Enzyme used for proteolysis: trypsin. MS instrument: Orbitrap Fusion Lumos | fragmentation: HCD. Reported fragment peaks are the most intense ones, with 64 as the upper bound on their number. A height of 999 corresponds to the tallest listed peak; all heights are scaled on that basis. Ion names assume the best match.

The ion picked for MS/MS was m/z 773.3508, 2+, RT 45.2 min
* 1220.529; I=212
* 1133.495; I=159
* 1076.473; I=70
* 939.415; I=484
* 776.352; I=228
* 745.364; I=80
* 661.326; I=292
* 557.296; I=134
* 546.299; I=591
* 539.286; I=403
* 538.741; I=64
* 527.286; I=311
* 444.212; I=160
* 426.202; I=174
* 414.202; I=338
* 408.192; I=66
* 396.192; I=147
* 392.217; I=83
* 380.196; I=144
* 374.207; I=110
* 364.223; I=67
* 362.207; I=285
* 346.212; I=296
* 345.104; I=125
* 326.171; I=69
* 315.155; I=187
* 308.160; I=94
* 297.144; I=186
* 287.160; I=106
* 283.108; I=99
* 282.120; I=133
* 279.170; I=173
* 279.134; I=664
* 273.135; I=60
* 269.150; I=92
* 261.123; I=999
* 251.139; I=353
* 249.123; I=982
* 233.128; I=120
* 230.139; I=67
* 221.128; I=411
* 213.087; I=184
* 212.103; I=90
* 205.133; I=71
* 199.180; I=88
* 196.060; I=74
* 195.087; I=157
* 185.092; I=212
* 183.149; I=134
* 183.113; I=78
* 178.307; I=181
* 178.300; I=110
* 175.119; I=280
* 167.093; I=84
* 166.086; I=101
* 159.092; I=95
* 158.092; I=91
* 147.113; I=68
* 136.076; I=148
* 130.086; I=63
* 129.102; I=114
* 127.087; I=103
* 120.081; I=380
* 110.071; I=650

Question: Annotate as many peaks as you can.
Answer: 175.12 (y1+ +R), 546.30 (y6+), 661.33 (y7+ +D), 776.35 (y8+ +D), 939.42 (y9+ +Y), 1076.47 (y10+ +H), 538.74 (y10++), 1133.50 (y11+ +G), 1220.53 (y12+ +S), 213.09 (b2+ +DP), 326.17 (b3+ +L), 158.09 (y1-NH3+), 308.16 (b3-H2O+), 185.09 (a2+), 282.12 (int SGH), 345.10 (int DDGG), 110.07 (Imm-H), 136.08 (Imm-Y)

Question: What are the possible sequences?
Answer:
1. DPLSGHYDDGGVSAR [99%]

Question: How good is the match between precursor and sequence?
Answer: The calculated m/z equals 773.3501; accordingly, the error equals +1.0 ppm.

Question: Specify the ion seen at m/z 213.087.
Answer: m/z 213.087 represents b2+, namely the first 2 residues (DP), charge 1+.

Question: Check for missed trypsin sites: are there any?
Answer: None.